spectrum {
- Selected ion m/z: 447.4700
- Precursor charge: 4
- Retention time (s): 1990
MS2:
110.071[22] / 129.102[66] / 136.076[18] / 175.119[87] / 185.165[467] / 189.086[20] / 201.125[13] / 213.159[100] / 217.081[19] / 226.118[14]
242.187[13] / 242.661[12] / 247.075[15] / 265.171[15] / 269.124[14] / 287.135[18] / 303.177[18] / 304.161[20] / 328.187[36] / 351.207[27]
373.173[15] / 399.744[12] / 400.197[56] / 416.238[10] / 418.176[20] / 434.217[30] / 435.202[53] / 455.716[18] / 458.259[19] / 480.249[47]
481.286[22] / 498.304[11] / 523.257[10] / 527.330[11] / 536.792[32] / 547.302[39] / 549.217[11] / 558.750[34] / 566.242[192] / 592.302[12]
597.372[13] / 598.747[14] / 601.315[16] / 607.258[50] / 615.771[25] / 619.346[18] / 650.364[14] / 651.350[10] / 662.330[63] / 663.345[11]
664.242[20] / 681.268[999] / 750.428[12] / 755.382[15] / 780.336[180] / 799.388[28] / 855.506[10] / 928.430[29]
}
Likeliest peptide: LKSEVNGMEHDLMQR
ID confidence: 99%
Modifications: none | Mass error: +0.4 ppm | Explained intensity: 17% | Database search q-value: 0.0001 | Protein: TGF-beta-activated kinase 1 and MAP3K7-binding protein 3 (TAB3, Q8N5C8) | Stretches of unproven order: L1-K2, S3-E4, G7-M8
Peak assignments:
m/z 175.119: y1
m/z 303.177: y2
m/z 434.217: y3
m/z 547.302: y4
m/z 662.330: y5
m/z 799.388: y6
m/z 400.197: y6^2+
m/z 928.430: y7
m/z 558.750: y9^2+
m/z 615.771: y10^2+
m/z 242.187: b2
m/z 458.259: b4
m/z 455.716: y7-H2O^2+
m/z 607.258: y10-NH3^2+
m/z 110.071: Imm-H
Probable second peptide in the scan: LVDMMER, 2+, precursor 447.21. Ions: b2 213.159, y2 304.161, b3 328.187, y3 435.202, y4 566.242, y5 681.268, y6 780.336

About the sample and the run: Organism of origin: Homo sapiens. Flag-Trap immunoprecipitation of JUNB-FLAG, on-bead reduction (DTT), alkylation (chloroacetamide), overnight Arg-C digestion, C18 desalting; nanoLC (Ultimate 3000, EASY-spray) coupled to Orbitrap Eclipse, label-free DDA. Sample details: strain: HAP1; material: cells; genotype: ADO knockout, transfected with JUNB-FLAG plasmid; health: chronic myelogenous leukemia derived cell line; treatment: non-targeting control siRNA; dose: 25 nM siRNA; medium: IMDM; extract: JUNB-FLAG immunoprecipitation (Flag-Trap), Arg-C digest. Spectra were recorded on Orbitrap Eclipse using HCD fragmentation.